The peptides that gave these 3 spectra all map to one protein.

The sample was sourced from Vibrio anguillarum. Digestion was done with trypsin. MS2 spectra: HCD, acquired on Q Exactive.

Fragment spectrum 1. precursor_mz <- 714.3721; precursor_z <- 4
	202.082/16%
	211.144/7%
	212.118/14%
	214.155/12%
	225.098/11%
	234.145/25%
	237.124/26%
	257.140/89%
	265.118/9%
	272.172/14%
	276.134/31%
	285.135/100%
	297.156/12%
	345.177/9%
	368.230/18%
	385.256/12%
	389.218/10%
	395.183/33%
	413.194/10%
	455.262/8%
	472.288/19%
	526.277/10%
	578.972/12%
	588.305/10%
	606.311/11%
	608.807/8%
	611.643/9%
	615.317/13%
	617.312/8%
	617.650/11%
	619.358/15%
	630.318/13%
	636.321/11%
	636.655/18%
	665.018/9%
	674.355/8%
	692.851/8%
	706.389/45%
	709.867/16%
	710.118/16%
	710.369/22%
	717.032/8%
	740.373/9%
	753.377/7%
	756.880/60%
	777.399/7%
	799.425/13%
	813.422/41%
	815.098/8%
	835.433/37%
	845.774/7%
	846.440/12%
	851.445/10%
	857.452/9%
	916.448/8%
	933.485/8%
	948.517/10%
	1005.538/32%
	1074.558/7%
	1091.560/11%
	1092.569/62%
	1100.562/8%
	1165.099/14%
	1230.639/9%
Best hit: HFQLFC[Carbamidomethyl]NLRPAQIHSGLESFSPLR (99%)
Peak labels:
internal-PL: 211.14
internal-HS: 225.10
a2: 257.14
internal-FQ: 276.13
b2: 285.14
internal-PAQ: 297.16
y3-NH3: 368.23
y3: 385.26
internal-FQL: 389.22
b3-H2O: 395.18
b3: 413.19
y4-NH3: 455.26
y4: 472.29
b4: 526.28
b14^3+: 588.31
y11-H2O^2+: 606.31
b9^2+: 608.81
y11^2+: 615.32
b15^3+: 617.31
b15^3+ isotope: 617.65
y5: 619.36
b16^3+: 636.32
b16^3+ isotope: 636.66
b11^2+: 692.85
y6: 706.39
p-H2O^4+: 709.87
p-NH3^4+: 710.12
p-NH3^4+ isotope: 710.37
b18^3+: 717.03
b12^2+: 756.88
b13^2+: 813.42
y7: 835.43
y22^3+: 857.45
y8: 948.52
y9: 1005.54
y10-H2O: 1074.56
y19^2+: 1091.56
y10: 1092.57
y20^2+: 1165.10

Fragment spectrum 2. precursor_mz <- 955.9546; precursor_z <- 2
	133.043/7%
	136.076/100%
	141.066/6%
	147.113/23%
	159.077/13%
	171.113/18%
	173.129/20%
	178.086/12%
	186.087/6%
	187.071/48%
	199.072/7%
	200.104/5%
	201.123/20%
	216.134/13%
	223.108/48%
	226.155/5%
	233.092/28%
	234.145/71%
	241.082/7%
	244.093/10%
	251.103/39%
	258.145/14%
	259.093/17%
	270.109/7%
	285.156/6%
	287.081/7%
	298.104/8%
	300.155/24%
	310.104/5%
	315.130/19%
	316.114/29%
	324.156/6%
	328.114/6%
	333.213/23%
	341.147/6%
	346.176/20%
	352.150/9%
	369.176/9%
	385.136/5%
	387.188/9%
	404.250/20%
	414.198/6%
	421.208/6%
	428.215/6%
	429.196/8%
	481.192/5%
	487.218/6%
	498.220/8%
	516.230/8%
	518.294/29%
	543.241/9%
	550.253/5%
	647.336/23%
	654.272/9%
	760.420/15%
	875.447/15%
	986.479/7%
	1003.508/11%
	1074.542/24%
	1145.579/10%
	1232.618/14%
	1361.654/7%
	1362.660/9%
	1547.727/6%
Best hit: YSLGEESAAQDIENAVSK (99%)
Peak labels:
Y immonium: 136.08
internal-SA-H2O: 141.07
y1: 147.11
internal-SA: 159.08
internal-LG: 171.11
internal-SL-CO: 173.13
internal-NA: 186.09
internal-GE: 187.07
internal-AQ: 200.10
internal-SL: 201.12
y2-H2O: 216.13
a2: 223.11
b2-H2O: 233.09
y2: 234.15
internal-EE-H2O: 241.08
internal-QD: 244.09
b2: 251.10
internal-SLG: 258.15
internal-EE: 259.09
internal-NAV: 285.16
internal-GEE-H2O: 298.10
internal-LGE: 300.16
internal-AQD: 315.13
internal-GEE: 316.11
y3: 333.21
b3-H2O: 346.18
internal-SLGE: 387.19
y4: 404.25
internal-ENAV: 414.20
b4: 421.21
internal-AQDI: 428.22
internal-LGEE: 429.20
y5: 518.29
b5: 550.25
y6: 647.34
y7: 760.42
y8: 875.45
y9-NH3: 986.48
y9: 1003.51
y10: 1074.54
y11: 1145.58
y12: 1232.62
y13: 1361.65
y13 isotope: 1362.66
y15: 1547.73

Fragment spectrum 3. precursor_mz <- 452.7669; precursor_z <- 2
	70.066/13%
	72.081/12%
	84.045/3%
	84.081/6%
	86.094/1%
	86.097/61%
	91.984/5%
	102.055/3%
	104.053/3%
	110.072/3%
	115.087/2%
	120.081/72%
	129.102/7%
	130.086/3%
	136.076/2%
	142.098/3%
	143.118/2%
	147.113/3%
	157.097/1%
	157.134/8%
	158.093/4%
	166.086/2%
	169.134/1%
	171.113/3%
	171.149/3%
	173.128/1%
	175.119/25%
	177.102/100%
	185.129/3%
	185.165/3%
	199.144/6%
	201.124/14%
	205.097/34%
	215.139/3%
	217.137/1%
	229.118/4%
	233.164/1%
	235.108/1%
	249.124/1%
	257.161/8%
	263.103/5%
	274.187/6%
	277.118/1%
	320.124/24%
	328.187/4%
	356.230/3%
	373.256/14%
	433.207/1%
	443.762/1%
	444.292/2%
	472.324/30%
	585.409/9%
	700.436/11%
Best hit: GFDIVVVR (99%)
Peak labels:
V immonium: 72.08
L/I immonium: 86.10
F immonium: 120.08
y1-NH3: 158.09
internal-VV-CO: 171.15
y1: 175.12
a2: 177.10
internal-VV: 199.14
internal-DI-CO: 201.12
b2: 205.10
internal-DI: 229.12
internal-FD-CO: 235.11
y2-NH3: 257.16
internal-FD: 263.10
y2: 274.19
b3: 320.12
internal-DIV: 328.19
y3-NH3: 356.23
y3: 373.26
b4: 433.21
p-H2O^2+: 443.76
y4: 472.32
y5: 585.41
y6: 700.44

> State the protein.
3-isopropylmalate dehydrogenase (leuB, A0AAW4AWN7).

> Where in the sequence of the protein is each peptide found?
HFQLFCNLRPAQIHSGLESFSPLR (102-125), GFDIVVVR (132-139), YSLGEESAAQDIENAVSK (312-329).

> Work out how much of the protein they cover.
Residues covered: 50; residues in the protein: 363; coverage: 14%.